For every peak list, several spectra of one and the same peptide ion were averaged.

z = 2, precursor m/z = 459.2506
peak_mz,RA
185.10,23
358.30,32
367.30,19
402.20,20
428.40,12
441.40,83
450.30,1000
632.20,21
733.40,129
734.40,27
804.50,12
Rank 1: IATTEPGTK
Certainty: near certain
Intensity explained: 91%
Order taken from the database: I1-A2, T4-E5, P6-K9
Annotation:
mz,ion
402.20,y4
632.20,y6
733.40,y7
185.10,b2
358.30,y7-H2O++
450.30,precursor-H2O++
734.40,y7 13C

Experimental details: The sample was obtained from Escherichia coli. Fragment ions were generated by CID. Fragment tolerance: 0.5 m/z.